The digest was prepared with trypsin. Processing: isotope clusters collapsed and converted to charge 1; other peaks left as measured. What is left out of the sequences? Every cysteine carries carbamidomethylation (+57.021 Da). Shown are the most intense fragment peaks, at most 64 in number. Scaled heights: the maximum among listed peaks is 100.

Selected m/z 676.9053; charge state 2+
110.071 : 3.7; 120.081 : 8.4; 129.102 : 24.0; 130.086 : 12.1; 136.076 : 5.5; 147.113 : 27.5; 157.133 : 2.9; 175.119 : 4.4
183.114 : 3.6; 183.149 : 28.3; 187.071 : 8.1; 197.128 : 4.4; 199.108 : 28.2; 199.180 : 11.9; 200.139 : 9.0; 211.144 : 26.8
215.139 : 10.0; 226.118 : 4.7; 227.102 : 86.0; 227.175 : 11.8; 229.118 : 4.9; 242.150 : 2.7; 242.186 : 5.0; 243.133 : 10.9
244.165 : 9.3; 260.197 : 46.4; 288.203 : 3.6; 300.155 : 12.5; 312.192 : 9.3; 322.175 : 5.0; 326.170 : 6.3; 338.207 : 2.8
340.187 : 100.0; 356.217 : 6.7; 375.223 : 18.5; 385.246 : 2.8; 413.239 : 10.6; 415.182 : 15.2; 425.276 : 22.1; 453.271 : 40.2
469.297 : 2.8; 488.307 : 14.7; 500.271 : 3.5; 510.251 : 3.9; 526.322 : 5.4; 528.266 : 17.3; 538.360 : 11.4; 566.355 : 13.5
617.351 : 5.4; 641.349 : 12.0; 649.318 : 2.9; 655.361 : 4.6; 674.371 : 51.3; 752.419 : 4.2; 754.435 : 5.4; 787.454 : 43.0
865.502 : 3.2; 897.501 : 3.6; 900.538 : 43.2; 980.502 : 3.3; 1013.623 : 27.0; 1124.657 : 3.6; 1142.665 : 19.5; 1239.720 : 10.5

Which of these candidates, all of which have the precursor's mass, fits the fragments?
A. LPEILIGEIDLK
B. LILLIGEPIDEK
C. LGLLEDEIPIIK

It's A: LPEILIGEIDLK. Matched b and y ions stand at 16 for A, 3 for B and 5 for C.

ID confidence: confident, 99%
Fragment matches: 147.11: y1 +K | 260.20: y2 +L | 375.22: y3 +D | 488.31: y4 +I | 617.35: y5 +E | 674.37: y6 +G | 787.45: y7 +I | 900.54: y8 +L | 1013.62: y9 +I | 1142.67: y10 +E | 1239.72: y11 +P | 211.14: b2 +LP | 340.19: b3 +E | 453.27: b4 +I | 566.36: b5 +L | 865.50: b8 +IGE | 129.10: y1-H2O | 130.09: y1-NH3 | 242.19: y2-H2O | 1124.66: y10-H2O | 322.18: b3-H2O | 183.15: a2 | 312.19: a3 | 425.28: a4 | 538.36: a5 | 187.07: internal GE | 199.11: internal PE-CO | 199.18: internal IL-CO | 215.14: internal EI-CO | 227.10: internal PE | 227.18: internal IL | 229.12: internal ID | 243.13: internal EI | 300.16: internal IGE | 338.21: internal EIL-H2O | 356.22: internal EIL | 413.24: internal LIGE | 415.18: internal GEID